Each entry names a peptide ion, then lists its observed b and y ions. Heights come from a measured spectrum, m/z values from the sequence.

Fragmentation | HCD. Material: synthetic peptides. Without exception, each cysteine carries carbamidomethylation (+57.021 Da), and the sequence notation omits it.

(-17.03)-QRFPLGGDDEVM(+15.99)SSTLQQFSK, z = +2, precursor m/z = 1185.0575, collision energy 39
147.113 37 y1
234.145 60 y2
268.140 46 b2
381.213 52 y3
415.209 20 b3
509.272 22 y4
549.746 6 b10 2+
625.346 40 b5
637.330 14 y5
682.367 14 b6
739.389 10 b7
750.414 9 y6
854.416 65 b8
969.442 100 b9
1098.485 95 b10
1197.553 55 b11

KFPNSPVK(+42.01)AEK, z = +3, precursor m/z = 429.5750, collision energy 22
147.113 8 y1
244.137 4 b4 2+
259.153 6 y4 2+
276.171 6 b2
287.653 7 b5 2+
336.179 7 b6 2+
347.193 17 y3
357.213 100 y6 2+
373.223 4 b3
400.729 13 y7 2+
470.766 3 b8 2+
487.266 36 b4
506.277 8 y9 2+
517.298 72 y4
570.806 2 b10 2+
574.298 32 b5
579.811 2 y10 2+
616.366 32 y5
671.351 1 b6
713.419 63 y6
770.420 5 b7
800.451 3 y7

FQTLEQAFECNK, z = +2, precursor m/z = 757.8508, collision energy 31
147.113 9 y1
261.156 18 y2
276.134 95 b2
377.182 30 b3
421.186 41 y3
550.229 36 y4
619.309 6 b5
697.297 45 y5
768.334 50 y6
818.404 4 b7
896.393 38 y7
1025.436 73 y8
1138.520 46 y9
1239.567 100 y10

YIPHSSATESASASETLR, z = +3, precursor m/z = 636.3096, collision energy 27
175.119 8 y1
277.155 18 b2
288.203 2 y2
338.685 2 y6 2+
382.201 8 y7 2+
389.251 9 y3
493.733 10 b9 2+
518.293 17 y4
525.757 6 y10 2+
537.249 10 b10 2+
572.767 2 b11 2+
605.325 80 y5
616.283 3 b12 2+
676.362 53 y6
756.367 7 b7
763.394 100 y7
815.887 23 y16 2+
834.432 25 y8
857.415 7 b8
921.464 19 y9
986.458 14 b9
1050.506 3 y10
1073.490 6 b10
1144.527 4 b11

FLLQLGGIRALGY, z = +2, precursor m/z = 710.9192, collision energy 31
182.081 5 y1
239.103 8 y2
261.160 70 b2
352.187 1 y3
374.244 17 b3
499.811 2 b9 2+
502.302 13 b4
524.301 1 y10 2+
535.329 2 b10 2+
579.325 9 y5
580.843 1 y11 2+
615.386 3 b5
692.409 4 y6
749.430 16 y7
806.452 100 y8
919.536 71 y9
998.615 3 b9
1047.595 37 y10
1069.652 2 b10
1160.679 27 y11
1182.736 2 b11
1273.763 2 y12

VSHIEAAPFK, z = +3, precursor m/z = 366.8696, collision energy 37
147.113 68 y1
187.108 1 b2
196.121 15 y3 2+
283.650 2 b5 2+
294.181 76 y2
324.167 57 b3
391.234 100 y3
437.251 12 b4
456.751 3 y8 2+
462.271 14 y4
533.308 6 y5
566.293 13 b5
637.330 5 b6
662.351 7 y6
775.435 7 y7

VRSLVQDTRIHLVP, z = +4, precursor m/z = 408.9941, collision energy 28
116.071 72 y1
215.139 6 y2
228.650 2 b4 2+
256.177 4 b2
278.184 1 b5 2+
343.209 15 b3
435.918 19 b11 3+
456.293 85 b4
473.612 2 b12 3+
475.775 1 y8 2+
528.301 6 b9 2+
539.804 5 y9 2+
555.361 13 b5
584.844 17 b10 2+
653.373 100 b11 2+
709.915 23 b12 2+
798.447 8 b7

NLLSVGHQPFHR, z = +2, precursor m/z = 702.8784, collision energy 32
175.119 30 y1
228.134 70 b2
312.178 9 y2
341.218 33 b3
411.212 7 y6 2+
425.233 5 b8 2+
428.250 8 b4
439.723 11 y7 2+
459.246 4 y3
489.257 12 y8 2+
532.773 26 y9 2+
556.299 83 y4
589.315 43 y10 2+
645.857 11 y11 2+
684.358 29 y5
721.399 11 b7
821.417 28 y6
849.458 12 b8
878.438 93 y7
977.506 38 y8
1064.538 100 y9
1093.579 4 b10
1177.623 42 y10
1230.638 4 b11

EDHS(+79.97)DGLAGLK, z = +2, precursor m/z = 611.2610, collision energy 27
147.113 52 y1
260.197 10 y2
317.218 32 y3
382.136 13 b3
388.255 25 y4
489.226 100 y9 2+
546.740 30 y10 2+
558.361 29 y6
664.161 8 b5
673.388 17 y7
840.386 27 y8
962.325 18 b9
977.445 10 y9
1075.409 7 b10

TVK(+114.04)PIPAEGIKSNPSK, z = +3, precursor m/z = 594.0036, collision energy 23
147.113 2 y1
201.123 8 b2
331.198 1 y3
415.740 3 y8 2+
443.261 35 b3
532.273 1 y5
564.306 27 y11 2+
620.848 2 y12 2+
653.398 2 b5
660.367 3 y6
669.375 100 y13 2+
725.407 2 b13 2+
790.444 43 y14 2+
817.449 1 b15 2+
830.473 2 y8
1127.605 4 y11